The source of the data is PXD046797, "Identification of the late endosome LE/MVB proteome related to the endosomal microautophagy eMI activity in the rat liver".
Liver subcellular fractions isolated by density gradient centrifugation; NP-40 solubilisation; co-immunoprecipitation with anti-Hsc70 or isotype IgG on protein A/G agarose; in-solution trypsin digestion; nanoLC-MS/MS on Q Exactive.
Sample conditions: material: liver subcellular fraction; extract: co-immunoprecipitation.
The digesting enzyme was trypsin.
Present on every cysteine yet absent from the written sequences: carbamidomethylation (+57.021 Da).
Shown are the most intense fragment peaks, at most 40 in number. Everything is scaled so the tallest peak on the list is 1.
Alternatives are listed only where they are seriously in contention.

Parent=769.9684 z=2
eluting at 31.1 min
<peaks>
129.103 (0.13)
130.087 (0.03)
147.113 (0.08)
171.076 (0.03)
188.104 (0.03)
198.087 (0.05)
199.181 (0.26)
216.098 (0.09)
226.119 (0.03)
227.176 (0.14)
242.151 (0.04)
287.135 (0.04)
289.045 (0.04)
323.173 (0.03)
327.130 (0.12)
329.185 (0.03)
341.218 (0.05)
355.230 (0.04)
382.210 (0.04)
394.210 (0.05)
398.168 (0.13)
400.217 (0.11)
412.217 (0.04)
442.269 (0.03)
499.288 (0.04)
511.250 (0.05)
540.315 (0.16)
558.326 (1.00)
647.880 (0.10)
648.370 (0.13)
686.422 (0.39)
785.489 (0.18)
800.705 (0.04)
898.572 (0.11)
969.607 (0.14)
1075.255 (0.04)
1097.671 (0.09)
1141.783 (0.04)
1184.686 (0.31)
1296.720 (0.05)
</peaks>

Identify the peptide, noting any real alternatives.
- LLQSGAALVKPGASVK (0.99)

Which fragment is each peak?
m/z 147.11: y1
m/z 558.33: y6
m/z 686.42: y7
m/z 785.49: y8
m/z 898.57: y9
m/z 969.61: y10
m/z 1097.67: y12
m/z 227.18: b2
m/z 442.27: b4
m/z 499.29: b5
m/z 129.10: y1-H2O
m/z 130.09: y1-NH3
m/z 540.32: y6-H2O
m/z 647.88: y14-H2O++
m/z 648.37: y14-NH3++
m/z 199.18: a2
m/z 188.10: int QS-CO
m/z 198.09: int QS-H2O
m/z 216.10: int QS
m/z 226.12: int PGA
m/z 242.15: int LQ
m/z 287.14: int SGAA
m/z 329.19: int LQS
m/z 412.22: int PGASV